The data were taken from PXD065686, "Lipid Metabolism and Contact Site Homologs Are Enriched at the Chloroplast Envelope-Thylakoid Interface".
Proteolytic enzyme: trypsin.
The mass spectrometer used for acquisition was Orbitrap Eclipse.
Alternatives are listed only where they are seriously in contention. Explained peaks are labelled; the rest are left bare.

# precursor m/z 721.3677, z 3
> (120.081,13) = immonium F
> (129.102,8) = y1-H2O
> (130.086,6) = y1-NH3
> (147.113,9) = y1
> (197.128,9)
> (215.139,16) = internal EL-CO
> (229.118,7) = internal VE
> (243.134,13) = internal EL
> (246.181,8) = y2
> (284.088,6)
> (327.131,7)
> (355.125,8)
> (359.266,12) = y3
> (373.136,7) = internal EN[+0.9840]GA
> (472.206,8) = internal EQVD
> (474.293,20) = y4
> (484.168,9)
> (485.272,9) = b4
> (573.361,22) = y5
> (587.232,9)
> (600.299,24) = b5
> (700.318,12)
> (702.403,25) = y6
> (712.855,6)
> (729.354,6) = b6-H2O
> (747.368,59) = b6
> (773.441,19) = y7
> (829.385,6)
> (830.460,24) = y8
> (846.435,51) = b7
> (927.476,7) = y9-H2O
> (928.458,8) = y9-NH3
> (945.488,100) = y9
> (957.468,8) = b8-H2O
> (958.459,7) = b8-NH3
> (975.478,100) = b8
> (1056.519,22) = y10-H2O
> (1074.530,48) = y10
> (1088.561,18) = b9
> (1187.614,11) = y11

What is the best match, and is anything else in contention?
KEQVDFVELEN[+0.9840]GAEVDLVK
Confidence: firm

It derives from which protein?
Protein TIC 214 (ycf1, A0A0F6NG81, Pisum sativum), residues 1290 to 1308.

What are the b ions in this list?
b4, b5, b6, b7, b8 and b9.

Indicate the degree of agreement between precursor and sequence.
The calculated m/z equals 721.3670; accordingly, the error equals +1.0 ppm.

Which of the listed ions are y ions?
y1, y2, y3, y4, y5, y6, y7, y8, y9, y10 and y11.